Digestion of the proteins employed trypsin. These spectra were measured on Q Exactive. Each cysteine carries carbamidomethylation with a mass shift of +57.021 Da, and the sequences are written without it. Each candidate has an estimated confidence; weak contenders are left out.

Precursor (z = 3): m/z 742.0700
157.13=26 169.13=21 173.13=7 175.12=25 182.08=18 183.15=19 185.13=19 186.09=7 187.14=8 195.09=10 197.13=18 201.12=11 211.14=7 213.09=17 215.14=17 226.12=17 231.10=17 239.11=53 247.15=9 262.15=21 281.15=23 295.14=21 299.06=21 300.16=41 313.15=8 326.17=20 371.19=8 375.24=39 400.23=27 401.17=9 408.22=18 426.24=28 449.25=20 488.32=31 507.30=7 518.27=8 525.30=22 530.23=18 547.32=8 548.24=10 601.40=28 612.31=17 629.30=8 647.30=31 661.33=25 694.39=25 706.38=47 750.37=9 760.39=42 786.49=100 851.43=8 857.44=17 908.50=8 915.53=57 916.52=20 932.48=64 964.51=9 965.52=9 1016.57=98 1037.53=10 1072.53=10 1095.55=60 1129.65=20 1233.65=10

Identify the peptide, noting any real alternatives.
- THPIPDLTGYITEGQIILSR (0.99)

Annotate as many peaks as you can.
173.13 = int LS-CO; 175.12 = y1; 183.15 = int PI-CO; 186.09 = int GQ; 187.14 = int LT-CO; 197.13 = int LT-H2O; 201.12 = int LS; 211.14 = int PI; 213.09 = int PD; 215.14 = int LT; 231.10 = int TE; 239.11 = b2; 262.15 = y2; 326.17 = int IPD; 375.24 = y3; 449.25 = b4; 488.32 = y4; 601.40 = y5; 647.30 = int PDLTGY; 661.33 = b6; 786.49 = y7; 915.53 = y8; 932.48 = b9; 1016.57 = y9; 1095.55 = b10; 1129.65 = y10

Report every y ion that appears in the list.
y1, y2, y3, y4, y5, y7, y8, y9 and y10.